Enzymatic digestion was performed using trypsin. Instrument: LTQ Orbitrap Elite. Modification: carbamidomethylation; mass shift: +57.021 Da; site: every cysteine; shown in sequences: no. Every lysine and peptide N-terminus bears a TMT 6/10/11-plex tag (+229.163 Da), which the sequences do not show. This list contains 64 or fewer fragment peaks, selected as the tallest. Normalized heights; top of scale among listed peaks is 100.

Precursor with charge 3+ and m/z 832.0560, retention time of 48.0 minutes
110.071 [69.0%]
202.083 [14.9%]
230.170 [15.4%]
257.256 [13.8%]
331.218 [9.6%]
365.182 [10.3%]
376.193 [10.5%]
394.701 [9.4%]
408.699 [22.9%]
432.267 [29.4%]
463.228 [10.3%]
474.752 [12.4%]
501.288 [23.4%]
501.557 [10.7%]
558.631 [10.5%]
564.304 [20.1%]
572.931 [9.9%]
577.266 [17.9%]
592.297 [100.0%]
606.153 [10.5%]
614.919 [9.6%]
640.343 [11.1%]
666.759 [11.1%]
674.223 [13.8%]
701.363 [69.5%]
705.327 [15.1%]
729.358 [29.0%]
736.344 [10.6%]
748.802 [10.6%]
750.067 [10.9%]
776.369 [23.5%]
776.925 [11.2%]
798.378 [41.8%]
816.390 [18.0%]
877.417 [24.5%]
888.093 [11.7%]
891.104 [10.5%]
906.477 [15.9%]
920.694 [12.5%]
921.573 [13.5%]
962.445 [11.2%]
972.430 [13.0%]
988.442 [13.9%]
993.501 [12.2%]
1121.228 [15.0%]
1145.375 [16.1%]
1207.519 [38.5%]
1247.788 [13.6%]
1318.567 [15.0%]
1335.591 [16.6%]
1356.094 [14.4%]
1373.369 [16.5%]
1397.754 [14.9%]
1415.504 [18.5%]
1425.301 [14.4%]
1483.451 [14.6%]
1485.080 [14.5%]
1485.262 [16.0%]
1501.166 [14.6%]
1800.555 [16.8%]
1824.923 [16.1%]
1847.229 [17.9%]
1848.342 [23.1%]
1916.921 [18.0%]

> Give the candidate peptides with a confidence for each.
* TTCHSLTEQSNETAQNSNSR [very high, 99%]

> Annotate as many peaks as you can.
376.193 y_3
463.228 y_4
577.266 y_5
705.327 y_6
776.369 y_7
877.417 y_8
1207.519 y_11
1335.591 y_12
331.218 b_1
432.267 b_2
592.297 b_3
729.358 b_4
365.182 b_4 2+
816.390 b_5
408.699 b_5 2+
988.442 y_9-H2O
1318.567 y_12-NH3
798.378 b_5-H2O
736.344 b_11-NH3 2+
564.304 a_3
701.363 a_4
202.083 int. SN
110.071 Imm-H
230.170 cleaved tag